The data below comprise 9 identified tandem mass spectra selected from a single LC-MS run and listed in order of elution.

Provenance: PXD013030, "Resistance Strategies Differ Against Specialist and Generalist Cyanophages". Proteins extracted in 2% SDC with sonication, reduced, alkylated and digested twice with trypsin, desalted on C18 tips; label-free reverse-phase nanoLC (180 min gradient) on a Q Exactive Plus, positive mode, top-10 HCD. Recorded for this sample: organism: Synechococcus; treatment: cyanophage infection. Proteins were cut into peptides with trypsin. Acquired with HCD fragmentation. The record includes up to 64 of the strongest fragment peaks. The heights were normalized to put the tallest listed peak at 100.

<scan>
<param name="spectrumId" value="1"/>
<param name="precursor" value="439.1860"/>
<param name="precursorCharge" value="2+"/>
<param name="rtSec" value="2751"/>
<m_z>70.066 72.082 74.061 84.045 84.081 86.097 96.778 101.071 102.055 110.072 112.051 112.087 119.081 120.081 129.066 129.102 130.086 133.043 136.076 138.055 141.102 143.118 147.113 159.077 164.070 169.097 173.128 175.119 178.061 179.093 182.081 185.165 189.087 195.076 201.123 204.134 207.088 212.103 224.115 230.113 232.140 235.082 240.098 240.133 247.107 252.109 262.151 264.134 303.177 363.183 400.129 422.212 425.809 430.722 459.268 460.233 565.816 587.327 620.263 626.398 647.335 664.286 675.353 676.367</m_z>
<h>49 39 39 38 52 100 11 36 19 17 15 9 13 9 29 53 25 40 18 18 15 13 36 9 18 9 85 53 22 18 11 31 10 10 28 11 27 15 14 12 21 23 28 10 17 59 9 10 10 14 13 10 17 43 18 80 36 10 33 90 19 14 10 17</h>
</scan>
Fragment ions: 175.119: y1 +R; 232.140: y2 +G; 363.183: y3 +M; 460.233: y4 +P; 620.263: y5 +C(cam); 240.098: b2-H2O; 400.129: b3-H2O; 102.055: a1; 230.113: a2; 70.066: immonium P; 84.045: immonium E-H2O; 101.071: immonium Q; 112.087: immonium R-NH3; 133.043: immonium C(cam)
Putative peptide: EQC(cam)PMGR
Probability: 99%
Monoisotopic mass: 876.3582 Da; Bond coverage: 5 of 6; Order taken from the database: E1-Q2

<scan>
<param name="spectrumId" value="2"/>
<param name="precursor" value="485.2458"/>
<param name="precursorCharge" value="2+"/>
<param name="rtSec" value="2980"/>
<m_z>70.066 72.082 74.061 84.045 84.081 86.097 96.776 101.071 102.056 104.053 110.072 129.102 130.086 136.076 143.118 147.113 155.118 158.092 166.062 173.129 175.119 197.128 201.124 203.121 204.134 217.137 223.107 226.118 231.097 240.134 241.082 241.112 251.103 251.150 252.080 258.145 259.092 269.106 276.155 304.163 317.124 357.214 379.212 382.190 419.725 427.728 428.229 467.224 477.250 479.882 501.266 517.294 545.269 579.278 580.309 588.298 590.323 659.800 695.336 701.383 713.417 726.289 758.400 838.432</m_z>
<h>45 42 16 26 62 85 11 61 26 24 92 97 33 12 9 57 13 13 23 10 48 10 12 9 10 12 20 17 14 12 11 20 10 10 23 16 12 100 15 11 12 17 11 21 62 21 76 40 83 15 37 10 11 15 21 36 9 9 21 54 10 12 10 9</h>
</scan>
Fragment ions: 147.113: y1 +K; 276.155: y2 +E; 501.266: y4 +PQ; 588.298: y5 +S; 701.383: y6 +L; 838.432: y7 +H; 419.725: y7++; 269.106: b2 +MH; 382.190: b3 +L; 129.102: y1-H2O; 130.086: y1-NH3; 258.145: y2-H2O; 241.112: a2; 70.066: immonium P; 84.045: immonium E-H2O; 84.081: immonium K-NH3; 86.097: immonium L/I; 101.071: immonium Q; 102.056: immonium E; 104.053: immonium M; 110.072: immonium H
Putative peptide: MHLSPQEK
Probability: 99%
Monoisotopic mass: 968.4750 Da; Bond coverage: 6 of 7; Order taken from the database: P5-Q6

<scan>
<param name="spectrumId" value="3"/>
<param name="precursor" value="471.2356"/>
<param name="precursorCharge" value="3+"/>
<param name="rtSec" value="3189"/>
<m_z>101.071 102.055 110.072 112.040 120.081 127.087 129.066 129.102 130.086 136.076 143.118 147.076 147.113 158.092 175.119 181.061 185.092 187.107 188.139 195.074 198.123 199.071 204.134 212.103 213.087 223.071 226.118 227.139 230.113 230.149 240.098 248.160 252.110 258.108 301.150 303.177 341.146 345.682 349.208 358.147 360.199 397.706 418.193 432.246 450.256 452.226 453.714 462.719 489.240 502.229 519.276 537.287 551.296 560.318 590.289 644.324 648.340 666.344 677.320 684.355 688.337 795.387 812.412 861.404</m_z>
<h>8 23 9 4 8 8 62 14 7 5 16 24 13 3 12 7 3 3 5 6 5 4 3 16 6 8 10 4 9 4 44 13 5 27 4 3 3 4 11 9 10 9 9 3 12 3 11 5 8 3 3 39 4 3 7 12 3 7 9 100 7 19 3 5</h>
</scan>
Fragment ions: 175.119: y1 +R; 303.177: y2 +Q; 360.199: y3 +G; 489.240: y4 +E; 590.289: y5 +T; 677.320: y6 +S; 861.404: y8 +PS; 187.107: b2 +VS; 551.296: b5 +IHN; 648.340: b6 +P; 158.092: y1-NH3; 101.071: immonium Q; 102.055: immonium E; 110.072: immonium H
Putative peptide: VSIHNPSSTEGQR
Probability: 90%
Monoisotopic mass: 1410.6852 Da; Bond coverage: 9 of 12; Order taken from the database: V1-S2, I3-N5

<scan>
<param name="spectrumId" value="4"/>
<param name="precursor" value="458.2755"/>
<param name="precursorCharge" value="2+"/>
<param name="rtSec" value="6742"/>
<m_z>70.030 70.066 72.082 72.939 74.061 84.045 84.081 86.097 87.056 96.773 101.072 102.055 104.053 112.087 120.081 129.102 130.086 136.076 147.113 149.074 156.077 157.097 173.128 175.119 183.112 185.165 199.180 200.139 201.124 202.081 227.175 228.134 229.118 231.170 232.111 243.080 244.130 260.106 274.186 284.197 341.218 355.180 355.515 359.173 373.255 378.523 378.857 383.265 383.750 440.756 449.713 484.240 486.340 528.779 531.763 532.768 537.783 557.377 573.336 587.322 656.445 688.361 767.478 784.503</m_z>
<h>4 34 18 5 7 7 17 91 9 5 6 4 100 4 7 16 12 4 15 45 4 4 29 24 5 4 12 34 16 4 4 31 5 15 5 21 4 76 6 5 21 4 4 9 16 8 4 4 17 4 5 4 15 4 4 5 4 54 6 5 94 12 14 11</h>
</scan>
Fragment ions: 175.119: y1 +R; 274.186: y2 +V; 373.255: y3 +V; 486.340: y4 +I; 557.377: y5 +A; 656.445: y6 +V; 784.503: y7 +Q; 260.106: b2 +MQ; 359.173: b3 +V; 767.478: y7-NH3; 243.080: b2-NH3; 232.111: a2; 200.139: int QV-CO; 228.134: int QV; 284.197: int VAI; 383.265: int VAIV; 72.082: immonium V; 84.045: immonium Q-NH3; 86.097: immonium L/I; 101.072: immonium Q; 104.053: immonium M; 112.087: immonium R-NH3
Putative peptide: MQVAIVVR
Probability: 99%
Monoisotopic mass: 914.5372 Da; Bond coverage: 7 of 7; Order taken from the database: none

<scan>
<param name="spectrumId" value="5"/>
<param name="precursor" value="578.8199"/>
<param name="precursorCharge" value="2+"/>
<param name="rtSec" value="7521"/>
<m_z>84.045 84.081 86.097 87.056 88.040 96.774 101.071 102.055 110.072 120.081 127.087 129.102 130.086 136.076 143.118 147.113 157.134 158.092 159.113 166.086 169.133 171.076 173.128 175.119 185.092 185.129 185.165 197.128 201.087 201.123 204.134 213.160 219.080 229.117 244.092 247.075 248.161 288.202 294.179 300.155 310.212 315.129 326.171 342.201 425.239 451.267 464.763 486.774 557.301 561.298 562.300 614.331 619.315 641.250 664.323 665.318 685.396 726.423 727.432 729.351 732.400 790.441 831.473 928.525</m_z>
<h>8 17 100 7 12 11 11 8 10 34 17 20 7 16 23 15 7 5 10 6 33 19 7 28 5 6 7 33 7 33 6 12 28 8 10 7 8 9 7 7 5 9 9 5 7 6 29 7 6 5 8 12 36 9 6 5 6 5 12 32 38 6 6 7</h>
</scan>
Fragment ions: 175.119: y1 +R; 562.300: y6; 619.315: y7 +G; 732.400: y8 +I; 831.473: y9 +V; 928.525: y10 +P; 464.763: y10++; 229.117: b2 +DL; 326.171: b3 +P; 425.239: b4 +V; 158.092: y1-NH3; 88.040: a1; 201.123: a2; 310.212: int LPV; 86.097: immonium L/I
Putative peptide: DLPVIGSASAAR
Probability: 99%
Monoisotopic mass: 1155.6248 Da; Bond coverage: 6 of 11; Order taken from the database: D1-L2, S7-A11

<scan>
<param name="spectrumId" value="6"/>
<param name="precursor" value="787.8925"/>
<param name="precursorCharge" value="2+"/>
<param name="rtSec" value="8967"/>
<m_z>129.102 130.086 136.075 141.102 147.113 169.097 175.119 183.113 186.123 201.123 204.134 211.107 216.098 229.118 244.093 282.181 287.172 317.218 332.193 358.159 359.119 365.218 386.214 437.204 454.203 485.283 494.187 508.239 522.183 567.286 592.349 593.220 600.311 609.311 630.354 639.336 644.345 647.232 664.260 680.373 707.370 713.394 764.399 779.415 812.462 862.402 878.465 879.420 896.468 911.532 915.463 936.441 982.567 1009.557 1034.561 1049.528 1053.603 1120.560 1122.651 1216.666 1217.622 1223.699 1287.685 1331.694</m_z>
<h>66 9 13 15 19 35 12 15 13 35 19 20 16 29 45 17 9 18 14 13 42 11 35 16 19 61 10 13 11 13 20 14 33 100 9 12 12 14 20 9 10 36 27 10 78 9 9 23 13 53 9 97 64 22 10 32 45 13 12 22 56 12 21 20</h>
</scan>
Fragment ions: 175.119: y1 +R; 386.214: y3 +PN; 485.283: y4 +V; 600.311: y5 +D; 713.394: y6 +I; 812.462: y7 +V; 911.532: y8 +V; 982.567: y9 +A; 1053.603: y10 +A; 1216.666: y11 +Y; 1331.694: y12 +D; 244.093: b2 +NE; 359.119: b3 +D; 522.183: b4 +Y; 593.220: b5 +A; 664.260: b6 +A; 862.402: b8 +VV; 647.232: b6-NH3; 216.098: a2; 494.187: a4; 136.075: immonium Y
Putative peptide: NEDYAAVVIDVPNR
Probability: 99%
Monoisotopic mass: 1573.7736 Da; Bond coverage: 11 of 13; Order taken from the database: N1-E2, P12-N13

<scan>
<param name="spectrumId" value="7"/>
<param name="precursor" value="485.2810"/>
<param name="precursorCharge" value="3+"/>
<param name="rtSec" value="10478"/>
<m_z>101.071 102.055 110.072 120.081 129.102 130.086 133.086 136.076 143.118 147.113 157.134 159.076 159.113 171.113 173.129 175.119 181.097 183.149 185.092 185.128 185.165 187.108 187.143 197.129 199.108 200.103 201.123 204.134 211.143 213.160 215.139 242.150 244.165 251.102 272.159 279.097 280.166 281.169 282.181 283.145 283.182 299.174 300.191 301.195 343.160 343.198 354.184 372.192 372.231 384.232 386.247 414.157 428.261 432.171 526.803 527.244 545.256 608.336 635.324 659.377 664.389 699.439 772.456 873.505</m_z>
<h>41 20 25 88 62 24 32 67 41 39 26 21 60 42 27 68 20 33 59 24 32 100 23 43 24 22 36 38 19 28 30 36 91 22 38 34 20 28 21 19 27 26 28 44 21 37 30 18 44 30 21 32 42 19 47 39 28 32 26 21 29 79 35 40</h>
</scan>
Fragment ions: 147.113: y1 +K; 244.165: y2 +P; 699.439: y6; 432.171: b5; 545.256: b6 +L; 129.102: y1-H2O; 130.086: y1-NH3; 414.157: b5-H2O; 527.244: b6-H2O; 101.071: immonium Q
Putative peptide: SGTADLPITLQIPK
Probability: 90%
Monoisotopic mass: 1452.8188 Da; Bond coverage: 5 of 13; Order taken from the database: S1-D5, P7-I8, T9-I12

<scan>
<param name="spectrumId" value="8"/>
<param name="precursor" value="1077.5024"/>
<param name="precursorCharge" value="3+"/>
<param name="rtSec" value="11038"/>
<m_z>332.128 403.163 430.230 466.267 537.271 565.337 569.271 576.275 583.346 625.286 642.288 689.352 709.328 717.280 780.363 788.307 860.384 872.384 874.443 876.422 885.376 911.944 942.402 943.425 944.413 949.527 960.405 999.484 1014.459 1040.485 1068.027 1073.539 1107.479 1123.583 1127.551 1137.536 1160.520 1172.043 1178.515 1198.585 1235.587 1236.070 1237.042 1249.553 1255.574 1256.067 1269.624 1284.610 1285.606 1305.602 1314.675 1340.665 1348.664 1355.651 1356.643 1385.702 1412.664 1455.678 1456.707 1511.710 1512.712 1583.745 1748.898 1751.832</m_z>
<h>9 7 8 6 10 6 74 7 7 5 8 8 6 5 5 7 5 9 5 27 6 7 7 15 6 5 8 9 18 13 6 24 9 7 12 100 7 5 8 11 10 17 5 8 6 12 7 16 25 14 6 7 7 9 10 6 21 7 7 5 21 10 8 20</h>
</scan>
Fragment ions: 780.363: y7; 943.425: y8 +Y; 1040.485: y9 +P; 1137.536: y10 +P; 569.271: y10++; 1284.610: y11 +F; 1355.651: y12 +A; 1412.664: y13 +G; 1511.710: y14 +V; 403.163: b4; 717.280: b7 +DQA; 960.405: b10 +ATA; 1107.479: b11 +F; 1178.515: b12 +A; 1249.553: b13 +A; 1073.539: y10-CH4SO; 537.271: y10-CH4SO++; 1127.551: y22-NH3++; 1348.664: y27-NH3++; 1456.707: y29-NH3++; 942.402: b10-H2O; 1160.520: b12-H2O; 1285.606: y11 iso1; 1356.643: y12 iso1
Putative peptide: GM(ox)PTDQAATAFAAGQVDAVGAFPPYTGTAM(ox)QR
Probability: 90%
Monoisotopic mass: 3229.4808 Da; Bond coverage: 14 of 31; Order taken from the database: G1-T4, D5-A7, A8-A10, G14-A18, T26-R32

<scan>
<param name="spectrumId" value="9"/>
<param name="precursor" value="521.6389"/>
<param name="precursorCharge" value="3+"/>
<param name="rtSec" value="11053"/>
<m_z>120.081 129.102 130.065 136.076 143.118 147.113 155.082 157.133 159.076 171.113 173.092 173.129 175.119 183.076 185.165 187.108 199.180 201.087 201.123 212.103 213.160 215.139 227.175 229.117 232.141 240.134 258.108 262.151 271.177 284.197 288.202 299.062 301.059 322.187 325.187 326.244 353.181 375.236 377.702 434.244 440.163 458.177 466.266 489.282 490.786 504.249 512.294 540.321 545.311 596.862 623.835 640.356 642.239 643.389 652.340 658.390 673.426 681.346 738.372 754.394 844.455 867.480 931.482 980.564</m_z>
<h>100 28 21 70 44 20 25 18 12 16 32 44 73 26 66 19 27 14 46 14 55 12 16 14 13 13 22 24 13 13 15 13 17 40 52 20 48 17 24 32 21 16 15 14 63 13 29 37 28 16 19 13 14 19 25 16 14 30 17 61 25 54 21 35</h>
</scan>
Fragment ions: 175.119: y1 +R; 262.151: y2 +S; 375.236: y3 +I; 512.294: y4 +H; 640.356: y5 +Q; 754.394: y6 +N; 377.702: y6++; 867.480: y7 +I; 434.244: y7++; 980.564: y8 +L; 490.786: y8++; 540.321: y9++ +V; 596.862: y10++ +L; 201.087: b2 +EA; 258.108: b3 +G; 183.076: b2-H2O; 353.181: b4-H2O; 466.266: b5-H2O; 173.092: a2; 284.197: int GLL; 326.244: int LLV
Putative peptide: EAGLLVLINQHISR
Probability: 99%
Monoisotopic mass: 1561.8940 Da; Bond coverage: 12 of 13; Order taken from the database: E1-A2